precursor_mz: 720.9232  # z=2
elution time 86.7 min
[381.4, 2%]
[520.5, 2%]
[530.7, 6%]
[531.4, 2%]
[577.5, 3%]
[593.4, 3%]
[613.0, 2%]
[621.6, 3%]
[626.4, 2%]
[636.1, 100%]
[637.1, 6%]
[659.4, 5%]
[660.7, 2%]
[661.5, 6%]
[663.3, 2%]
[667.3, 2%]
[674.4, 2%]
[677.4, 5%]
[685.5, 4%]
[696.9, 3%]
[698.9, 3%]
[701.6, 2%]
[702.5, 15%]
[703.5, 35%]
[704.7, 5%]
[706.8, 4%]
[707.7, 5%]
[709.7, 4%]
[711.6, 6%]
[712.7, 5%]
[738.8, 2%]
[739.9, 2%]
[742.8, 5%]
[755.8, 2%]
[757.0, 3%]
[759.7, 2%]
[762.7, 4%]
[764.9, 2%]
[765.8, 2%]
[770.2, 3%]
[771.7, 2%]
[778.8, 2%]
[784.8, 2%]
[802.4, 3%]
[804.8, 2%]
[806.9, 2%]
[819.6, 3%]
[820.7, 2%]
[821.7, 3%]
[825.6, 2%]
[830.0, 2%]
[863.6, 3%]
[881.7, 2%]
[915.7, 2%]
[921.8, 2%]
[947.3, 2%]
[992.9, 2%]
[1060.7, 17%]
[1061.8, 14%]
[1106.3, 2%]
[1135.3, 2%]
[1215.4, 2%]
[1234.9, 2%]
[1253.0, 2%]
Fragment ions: 1060.7 [y8], 636.1 [y10(2+) +PL], 381.4 [b4], 701.6 [b7-18], 702.5 [b7-17], 802.4 [b8-18], 1061.8 [y8 isotope]
Sequence: GIPLPIQTFLWR [likely]

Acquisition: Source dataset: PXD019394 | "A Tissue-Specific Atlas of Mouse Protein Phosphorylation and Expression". The origin of the sample is Mus musculus. Recorded for this sample: run type: fraction series; material: brain; extract: whole proteome, in-gel tryptic digest; fraction: 1. Protease: trypsin. Instrument and fragmentation method: LTQ Orbitrap, CID. Fragments were measured at unit resolution, so match them within 0.5 m/z.